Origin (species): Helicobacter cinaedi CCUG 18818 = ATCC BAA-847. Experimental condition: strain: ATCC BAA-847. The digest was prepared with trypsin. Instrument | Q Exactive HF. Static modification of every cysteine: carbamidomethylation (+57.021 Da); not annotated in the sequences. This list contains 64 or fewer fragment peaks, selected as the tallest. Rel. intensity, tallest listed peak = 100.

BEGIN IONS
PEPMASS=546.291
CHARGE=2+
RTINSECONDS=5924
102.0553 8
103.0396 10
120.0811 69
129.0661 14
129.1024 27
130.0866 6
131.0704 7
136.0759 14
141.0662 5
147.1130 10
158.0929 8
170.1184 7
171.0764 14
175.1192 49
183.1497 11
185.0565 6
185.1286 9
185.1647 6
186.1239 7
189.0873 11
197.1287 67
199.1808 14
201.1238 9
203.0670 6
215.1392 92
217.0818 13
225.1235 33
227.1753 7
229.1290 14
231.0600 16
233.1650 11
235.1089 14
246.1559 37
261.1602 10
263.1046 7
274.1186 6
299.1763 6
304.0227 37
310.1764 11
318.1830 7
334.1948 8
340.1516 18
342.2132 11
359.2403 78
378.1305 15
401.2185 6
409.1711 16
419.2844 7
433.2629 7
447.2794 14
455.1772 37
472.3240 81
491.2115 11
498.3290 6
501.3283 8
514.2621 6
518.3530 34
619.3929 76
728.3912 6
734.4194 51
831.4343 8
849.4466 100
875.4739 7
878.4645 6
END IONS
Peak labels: y(1) +R = 175.12, y(2) +A = 246.16, y(3) +I = 359.24, y(4) +I = 472.32, y(5) +F = 619.39, y(6) +D = 734.42, y(7) +D = 849.45, y(1)-NH3 = 158.09, y(2)-NH3 = 229.13, y(3)-NH3 = 342.21, y(7)-H2O = 831.43, b(2)-H2O = 225.12, b(3)-H2O = 340.15, b(4)-H2O = 455.18, a(1) = 102.06, a(2) = 215.14, int. IA = 185.13, int. II-CO = 199.18, int. DD-CO = 203.07, int. II = 227.18, int. DD = 231.06, int. FI-CO = 233.17, int. DF-CO = 235.11, int. FI = 261.16, int. DF = 263.10, int. DDF = 378.13, int. LDDF = 491.21, F immonium = 120.08
Sequences that fit: {"ELDDFIIAR": 0.99}
Mods: none | Intensity explained: 67% | Bonds covered: 7 of 8 | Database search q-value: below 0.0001 | Organism: Helicobacter cinaedi | Precursor neutral mass: 1090.567 Da | Order not fixed by the main ion series: E1-L2